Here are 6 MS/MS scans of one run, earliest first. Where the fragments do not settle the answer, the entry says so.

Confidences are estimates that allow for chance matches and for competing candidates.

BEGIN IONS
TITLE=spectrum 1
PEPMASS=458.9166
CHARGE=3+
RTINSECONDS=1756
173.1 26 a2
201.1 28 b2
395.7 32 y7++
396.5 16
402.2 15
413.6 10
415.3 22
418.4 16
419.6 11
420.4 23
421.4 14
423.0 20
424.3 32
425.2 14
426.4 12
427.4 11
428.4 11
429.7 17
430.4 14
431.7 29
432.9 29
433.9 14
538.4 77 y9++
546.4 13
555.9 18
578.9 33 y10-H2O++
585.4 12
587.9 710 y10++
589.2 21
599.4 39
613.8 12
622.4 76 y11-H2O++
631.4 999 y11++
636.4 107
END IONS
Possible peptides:
1. ISVREPM(ox)QTGIK (90%)
Precursor error: -4.2 ppm | Neutral mass: 1373.728 Da | Stretches of unproven order: R4-E5, P6-K12

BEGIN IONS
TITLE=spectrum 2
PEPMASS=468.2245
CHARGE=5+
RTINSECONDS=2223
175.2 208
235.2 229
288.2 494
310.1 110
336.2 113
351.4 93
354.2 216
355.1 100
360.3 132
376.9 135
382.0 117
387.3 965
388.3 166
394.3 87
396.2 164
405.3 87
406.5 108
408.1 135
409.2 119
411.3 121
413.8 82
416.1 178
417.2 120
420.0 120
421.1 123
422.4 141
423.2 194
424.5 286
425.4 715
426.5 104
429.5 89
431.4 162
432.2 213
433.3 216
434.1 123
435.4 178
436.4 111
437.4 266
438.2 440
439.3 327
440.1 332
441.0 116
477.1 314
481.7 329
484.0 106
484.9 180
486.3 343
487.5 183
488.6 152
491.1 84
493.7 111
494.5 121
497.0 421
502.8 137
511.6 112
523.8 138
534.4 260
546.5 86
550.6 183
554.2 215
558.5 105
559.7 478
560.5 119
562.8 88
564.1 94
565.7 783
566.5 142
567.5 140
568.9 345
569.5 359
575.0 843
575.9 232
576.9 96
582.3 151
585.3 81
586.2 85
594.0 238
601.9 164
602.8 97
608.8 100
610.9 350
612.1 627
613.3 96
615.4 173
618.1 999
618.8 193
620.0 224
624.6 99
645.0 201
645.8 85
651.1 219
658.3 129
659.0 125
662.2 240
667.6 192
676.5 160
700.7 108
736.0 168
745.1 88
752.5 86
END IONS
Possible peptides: none found
Neutral mass: 2336.086 Da

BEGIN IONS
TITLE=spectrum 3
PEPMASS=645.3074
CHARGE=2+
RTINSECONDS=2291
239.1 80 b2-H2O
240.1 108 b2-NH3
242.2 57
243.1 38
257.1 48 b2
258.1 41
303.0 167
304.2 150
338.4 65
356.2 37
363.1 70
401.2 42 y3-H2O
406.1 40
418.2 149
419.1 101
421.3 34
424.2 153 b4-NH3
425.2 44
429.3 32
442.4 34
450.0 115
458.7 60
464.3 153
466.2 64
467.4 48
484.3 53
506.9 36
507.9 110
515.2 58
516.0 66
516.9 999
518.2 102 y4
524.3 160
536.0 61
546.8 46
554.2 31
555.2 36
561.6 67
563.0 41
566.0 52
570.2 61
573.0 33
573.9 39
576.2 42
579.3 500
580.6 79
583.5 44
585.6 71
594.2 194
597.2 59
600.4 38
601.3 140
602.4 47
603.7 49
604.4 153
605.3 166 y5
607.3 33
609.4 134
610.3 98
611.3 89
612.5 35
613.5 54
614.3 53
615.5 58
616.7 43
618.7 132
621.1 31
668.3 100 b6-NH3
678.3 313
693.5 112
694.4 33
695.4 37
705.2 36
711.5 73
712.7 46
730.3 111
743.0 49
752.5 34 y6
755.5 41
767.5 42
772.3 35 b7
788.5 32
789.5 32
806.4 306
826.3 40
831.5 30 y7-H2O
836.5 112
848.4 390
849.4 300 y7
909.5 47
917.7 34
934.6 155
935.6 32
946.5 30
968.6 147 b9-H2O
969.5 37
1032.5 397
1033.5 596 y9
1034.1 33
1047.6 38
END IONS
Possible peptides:
1. QQPSPFSVDQ(deam)R (98%)
Precursor error: -3.5 ppm | Neutral mass: 1288.600 Da | Stretches of unproven order: P3-S4, V8-R11

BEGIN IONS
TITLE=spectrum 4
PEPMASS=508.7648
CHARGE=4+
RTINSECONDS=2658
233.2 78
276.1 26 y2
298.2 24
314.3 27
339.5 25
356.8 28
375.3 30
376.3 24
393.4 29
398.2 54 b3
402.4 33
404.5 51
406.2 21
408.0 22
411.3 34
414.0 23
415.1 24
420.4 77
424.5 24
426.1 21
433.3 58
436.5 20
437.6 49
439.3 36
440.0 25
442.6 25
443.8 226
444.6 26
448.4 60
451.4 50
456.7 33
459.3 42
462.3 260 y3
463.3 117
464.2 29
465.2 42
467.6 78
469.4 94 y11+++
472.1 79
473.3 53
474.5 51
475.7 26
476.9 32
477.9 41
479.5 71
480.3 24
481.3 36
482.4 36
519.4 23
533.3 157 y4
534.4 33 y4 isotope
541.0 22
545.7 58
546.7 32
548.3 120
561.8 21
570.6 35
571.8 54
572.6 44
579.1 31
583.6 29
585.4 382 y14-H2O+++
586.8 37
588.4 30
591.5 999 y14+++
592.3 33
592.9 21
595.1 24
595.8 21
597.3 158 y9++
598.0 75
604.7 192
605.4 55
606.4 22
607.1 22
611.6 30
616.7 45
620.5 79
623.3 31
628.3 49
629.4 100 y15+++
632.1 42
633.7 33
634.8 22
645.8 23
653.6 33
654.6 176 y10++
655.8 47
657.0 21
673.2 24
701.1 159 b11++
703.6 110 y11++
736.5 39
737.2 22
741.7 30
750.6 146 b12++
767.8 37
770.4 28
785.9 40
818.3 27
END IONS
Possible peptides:
1. FIHTKPN(deam)RFEEVAWTR (95%)
Precursor error: -1.3 ppm | Neutral mass: 2031.030 Da | Stretches of unproven order: T4-K5, R8-E11, T15-R16

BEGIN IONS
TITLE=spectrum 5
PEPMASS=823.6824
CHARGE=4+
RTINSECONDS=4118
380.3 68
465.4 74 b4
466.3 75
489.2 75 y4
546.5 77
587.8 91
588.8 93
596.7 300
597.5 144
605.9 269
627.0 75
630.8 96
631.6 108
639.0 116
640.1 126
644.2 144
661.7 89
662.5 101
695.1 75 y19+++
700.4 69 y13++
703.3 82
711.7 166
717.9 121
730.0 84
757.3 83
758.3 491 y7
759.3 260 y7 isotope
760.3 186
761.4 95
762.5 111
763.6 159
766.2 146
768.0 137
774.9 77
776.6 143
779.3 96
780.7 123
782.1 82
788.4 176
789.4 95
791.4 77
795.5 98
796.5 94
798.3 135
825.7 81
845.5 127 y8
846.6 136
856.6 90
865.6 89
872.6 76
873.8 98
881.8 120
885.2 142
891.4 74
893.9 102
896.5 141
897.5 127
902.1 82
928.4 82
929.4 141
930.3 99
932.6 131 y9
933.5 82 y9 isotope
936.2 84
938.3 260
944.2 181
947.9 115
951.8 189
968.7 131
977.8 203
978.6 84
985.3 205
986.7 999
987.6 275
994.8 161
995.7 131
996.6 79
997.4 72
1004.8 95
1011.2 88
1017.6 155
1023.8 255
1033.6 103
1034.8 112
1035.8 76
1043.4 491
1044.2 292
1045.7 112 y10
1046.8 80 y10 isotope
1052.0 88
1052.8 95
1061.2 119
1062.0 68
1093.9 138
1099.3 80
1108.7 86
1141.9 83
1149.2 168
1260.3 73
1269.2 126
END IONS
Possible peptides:
1. IITHPNFNGNTLDND(-h2o)IMLIKLSSPATLNSR (55%)
2. IITHPNFNGNTLD(-h2o)NDIMLIKLSSPATLNSR (20%)
3. IITHPNFNGNT(-h2o)LDNDIMLIKLSSPATLNSR (5%)
Positional isomers that this scan does not fully resolve.
Neutral mass: 3290.700 Da

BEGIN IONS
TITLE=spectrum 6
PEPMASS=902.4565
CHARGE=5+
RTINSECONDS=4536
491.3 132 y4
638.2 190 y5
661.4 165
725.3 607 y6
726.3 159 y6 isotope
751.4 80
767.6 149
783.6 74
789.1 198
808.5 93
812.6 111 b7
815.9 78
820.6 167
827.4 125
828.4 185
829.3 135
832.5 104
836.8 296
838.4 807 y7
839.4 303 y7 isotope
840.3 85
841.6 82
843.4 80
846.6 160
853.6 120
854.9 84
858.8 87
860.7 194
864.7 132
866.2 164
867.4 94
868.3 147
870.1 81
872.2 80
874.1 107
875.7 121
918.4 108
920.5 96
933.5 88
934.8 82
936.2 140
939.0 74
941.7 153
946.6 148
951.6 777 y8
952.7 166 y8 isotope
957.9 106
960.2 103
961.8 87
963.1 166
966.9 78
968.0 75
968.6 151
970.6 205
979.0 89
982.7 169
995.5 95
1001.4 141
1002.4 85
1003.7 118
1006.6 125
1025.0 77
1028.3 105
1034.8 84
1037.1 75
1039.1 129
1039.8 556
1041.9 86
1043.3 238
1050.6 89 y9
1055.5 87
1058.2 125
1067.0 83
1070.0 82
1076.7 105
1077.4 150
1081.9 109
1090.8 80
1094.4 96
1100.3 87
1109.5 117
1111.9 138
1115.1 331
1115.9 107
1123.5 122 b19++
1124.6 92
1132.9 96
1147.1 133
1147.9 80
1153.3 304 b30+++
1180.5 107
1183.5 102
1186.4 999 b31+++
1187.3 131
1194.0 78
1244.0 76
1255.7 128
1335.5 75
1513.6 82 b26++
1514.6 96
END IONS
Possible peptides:
1. VDLLNQEIEFLKVLYDAEISQIHQSVTDTNVILSM(ox)DNSR selected as M+2 (70%)
Neutral mass: 4507.246 Da (M+2 peak)

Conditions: Species listed for the study: Mus musculus and Rattus norvegicus. Conditions of this sample: material: brain membrane fraction; genotype: HA-NLGN1 knock-in; treatment: affinity purification with anti-HA-NLGN1; method: Orbitrap Elite, CID top10. Digestion was done with trypsin. For these spectra the fragmentation method was CID. Low-resolution MS/MS; allow 0.5 m/z on fragment masses.